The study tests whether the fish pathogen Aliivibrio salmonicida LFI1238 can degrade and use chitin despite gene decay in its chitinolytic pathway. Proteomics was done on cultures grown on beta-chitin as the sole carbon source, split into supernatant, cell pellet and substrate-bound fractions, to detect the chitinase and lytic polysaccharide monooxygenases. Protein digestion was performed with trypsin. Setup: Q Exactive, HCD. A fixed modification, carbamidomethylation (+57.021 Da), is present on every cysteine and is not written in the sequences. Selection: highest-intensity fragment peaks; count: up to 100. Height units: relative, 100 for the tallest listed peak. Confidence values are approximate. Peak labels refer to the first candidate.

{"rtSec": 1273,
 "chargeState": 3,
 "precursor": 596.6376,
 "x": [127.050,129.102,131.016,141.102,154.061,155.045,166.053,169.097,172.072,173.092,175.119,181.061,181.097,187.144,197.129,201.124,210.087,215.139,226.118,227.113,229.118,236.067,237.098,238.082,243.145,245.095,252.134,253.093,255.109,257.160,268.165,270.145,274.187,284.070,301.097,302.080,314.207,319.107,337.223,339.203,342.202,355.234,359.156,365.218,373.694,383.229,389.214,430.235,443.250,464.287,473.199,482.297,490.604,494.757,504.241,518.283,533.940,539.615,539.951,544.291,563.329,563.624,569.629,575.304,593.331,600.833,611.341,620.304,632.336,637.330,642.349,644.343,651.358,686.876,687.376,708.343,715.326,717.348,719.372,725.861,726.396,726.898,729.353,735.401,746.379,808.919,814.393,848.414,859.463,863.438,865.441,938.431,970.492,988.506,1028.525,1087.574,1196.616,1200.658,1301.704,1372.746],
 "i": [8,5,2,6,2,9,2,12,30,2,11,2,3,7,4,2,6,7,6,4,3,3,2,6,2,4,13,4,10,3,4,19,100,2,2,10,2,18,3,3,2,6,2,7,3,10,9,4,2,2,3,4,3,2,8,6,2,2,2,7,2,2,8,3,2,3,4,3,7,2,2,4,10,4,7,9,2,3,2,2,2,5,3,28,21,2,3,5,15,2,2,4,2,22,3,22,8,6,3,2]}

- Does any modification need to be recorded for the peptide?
  Yes, this peptide carries oxidation on M3.

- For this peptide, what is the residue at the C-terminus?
  R = arginine.

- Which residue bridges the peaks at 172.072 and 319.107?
  Peak-to-peak difference 147.035; matches methionine (M) with oxidation, residue mass 147.035.

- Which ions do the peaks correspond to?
  y(1) (175.119), y(2) (274.187), y(3) (389.214), y(4) (504.241), y(5) (632.336), y(6) (746.379), y(6)++ (373.694), y(7) (859.463), y(7)++ (430.235), y(8) (988.506), y(8)++ (494.757), y(9) (1087.574), y(9)++ (544.291), y(10) (1200.658), y(10)++ (600.833), y(11) (1301.704), y(11)++ (651.358), y(12) (1372.746), y(12)++ (686.876), y(13)++ (735.401), y(13)+++ (490.604), y(14)++ (808.919), y(14)+++ (539.615), b(2) (172.072), b(3) (319.107), y(2)-NH3 (257.160), y(6)-NH3 (729.353), y(8)-H2O (970.492), y(11)-H2O++ (642.349), y(13)-H2O++ (726.396), b(2)-H2O (154.061), b(2)-NH3 (155.045), b(3)-CH4SO (255.109), b(3)-H2O (301.097), b(3)-NH3 (302.080), b(7)-CH4SO (637.330), b(9)-CH4SO (865.441), prec-CH4SO+++ (575.304), internal-PA-CO (141.102), internal-PA (169.097), internal-AT (173.092), internal-TI-CO (187.144), internal-TI-H2O (197.129), internal-VE-CO (201.124), internal-TI (215.139), internal-VE (229.118), internal-NK (243.145), internal-M[Oxidation]P (245.095), internal-PAT-H2O (252.134), internal-PAT (270.145), internal-TIV (314.207), internal-IVE (342.202), internal-KDD (359.156), internal-PATI (383.229), internal-TIVE (443.250), internal-NKDD (473.199), internal-PATIV (482.297), internal-PATIVE (611.341), y(14)+++ 13C (539.951), y(12)++ 13C (687.376)

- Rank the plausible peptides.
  {"GNM[Oxidation]PATIVEINKDDVR": "very strong"}